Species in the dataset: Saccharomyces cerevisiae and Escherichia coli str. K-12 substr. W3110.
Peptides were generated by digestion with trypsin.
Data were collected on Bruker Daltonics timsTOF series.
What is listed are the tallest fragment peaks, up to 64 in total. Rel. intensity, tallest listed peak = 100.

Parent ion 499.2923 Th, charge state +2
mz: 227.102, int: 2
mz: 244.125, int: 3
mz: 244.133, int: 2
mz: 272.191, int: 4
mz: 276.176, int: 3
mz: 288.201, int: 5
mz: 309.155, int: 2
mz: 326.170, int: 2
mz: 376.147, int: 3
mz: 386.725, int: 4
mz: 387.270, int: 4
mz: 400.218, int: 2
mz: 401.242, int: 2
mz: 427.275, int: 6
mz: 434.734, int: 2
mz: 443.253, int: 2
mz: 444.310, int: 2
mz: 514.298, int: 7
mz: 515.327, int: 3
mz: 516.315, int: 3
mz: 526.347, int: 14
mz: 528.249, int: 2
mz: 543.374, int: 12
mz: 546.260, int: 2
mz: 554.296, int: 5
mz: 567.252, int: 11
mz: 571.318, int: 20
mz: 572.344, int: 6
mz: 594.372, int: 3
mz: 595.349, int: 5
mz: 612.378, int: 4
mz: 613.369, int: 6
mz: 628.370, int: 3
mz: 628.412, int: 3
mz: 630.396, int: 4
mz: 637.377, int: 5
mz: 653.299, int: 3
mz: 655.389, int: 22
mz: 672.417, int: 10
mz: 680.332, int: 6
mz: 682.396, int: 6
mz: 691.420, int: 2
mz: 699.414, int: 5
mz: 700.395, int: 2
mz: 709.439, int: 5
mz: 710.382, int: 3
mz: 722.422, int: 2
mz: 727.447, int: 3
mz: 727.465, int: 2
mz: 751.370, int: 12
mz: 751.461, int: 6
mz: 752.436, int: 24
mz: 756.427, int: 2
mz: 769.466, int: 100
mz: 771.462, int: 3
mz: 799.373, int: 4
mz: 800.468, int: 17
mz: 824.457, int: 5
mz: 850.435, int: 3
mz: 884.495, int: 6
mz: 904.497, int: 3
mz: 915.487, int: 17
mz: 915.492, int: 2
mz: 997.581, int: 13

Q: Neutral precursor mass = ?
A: The expression (m/z − 1.00728) × 2 evaluates to 996.570 Da.

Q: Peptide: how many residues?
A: Peptide length = 8 residues.

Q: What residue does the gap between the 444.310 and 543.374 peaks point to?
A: Between the peaks lies a gap of 99.064, matching valine (V), for which the residue mass is 99.068.

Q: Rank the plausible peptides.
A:
- IDPEVLRR (confidence 99%)

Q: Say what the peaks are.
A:
m/z 444.31: y3
m/z 543.37: y4
m/z 272.19: y4^2
m/z 672.42: y5
m/z 769.47: y6
m/z 884.50: y7
m/z 326.17: b3
m/z 427.28: y3-NH3
m/z 526.35: y4-NH3
m/z 655.39: y5-NH3
m/z 751.46: y6-H2O
m/z 752.44: y6-NH3
m/z 997.58: parent
m/z 227.10: int(PE)

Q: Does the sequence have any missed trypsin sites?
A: 1, C-terminal to R7.